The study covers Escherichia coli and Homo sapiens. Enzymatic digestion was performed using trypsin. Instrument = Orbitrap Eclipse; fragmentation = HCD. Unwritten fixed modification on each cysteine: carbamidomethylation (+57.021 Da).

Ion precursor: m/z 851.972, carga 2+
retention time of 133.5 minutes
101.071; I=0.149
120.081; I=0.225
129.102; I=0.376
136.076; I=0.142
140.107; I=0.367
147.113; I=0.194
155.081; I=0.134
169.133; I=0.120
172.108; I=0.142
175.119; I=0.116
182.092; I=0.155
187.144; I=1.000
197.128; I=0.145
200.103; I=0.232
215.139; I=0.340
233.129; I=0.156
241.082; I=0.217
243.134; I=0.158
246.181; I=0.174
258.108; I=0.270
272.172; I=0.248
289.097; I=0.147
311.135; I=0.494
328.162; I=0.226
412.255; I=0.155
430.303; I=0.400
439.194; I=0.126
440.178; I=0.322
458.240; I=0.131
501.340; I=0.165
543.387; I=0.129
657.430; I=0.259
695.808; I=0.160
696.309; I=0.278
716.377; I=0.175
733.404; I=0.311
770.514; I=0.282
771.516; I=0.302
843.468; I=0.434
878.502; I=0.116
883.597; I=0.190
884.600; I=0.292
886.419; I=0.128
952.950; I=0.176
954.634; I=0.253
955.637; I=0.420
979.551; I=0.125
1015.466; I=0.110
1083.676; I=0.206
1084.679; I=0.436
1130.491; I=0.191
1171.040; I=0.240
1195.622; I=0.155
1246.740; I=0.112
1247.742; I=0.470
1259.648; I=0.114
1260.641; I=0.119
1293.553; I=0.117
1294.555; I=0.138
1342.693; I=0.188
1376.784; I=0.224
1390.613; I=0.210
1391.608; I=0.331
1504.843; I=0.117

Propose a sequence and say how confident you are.
QAQEYEALLNIK(+56.03)VK [90%]

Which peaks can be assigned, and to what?
a1 = 101.071, y1-H2O = 129.102, Y immonium = 136.076, y1 = 147.113, a2 = 172.108, b2-H2O = 182.092, b2 = 200.103, y2 = 246.181, b3-NH3 = 311.135, b3 = 328.162, NIK(+56.03) internal = 412.255, y3 = 430.303, b4-H2O = 439.194, b4-NH3 = 440.178, y4 = 543.387, y5 = 657.430, y6 = 770.514, y7 = 883.597, y8 = 954.634, y9 = 1083.676, y10 = 1246.740

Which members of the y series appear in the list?
y1, y2, y3, y4, y5, y6, y7, y8, y9 and y10.

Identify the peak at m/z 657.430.
You are looking at y5 at m/z 657.430, which corresponds to the last 5 residues (NIKVK), charge 1+.

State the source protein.
Keratin, type I cytoskeletal 18 (KRT18, P05783, Homo sapiens), residues 359 to 372.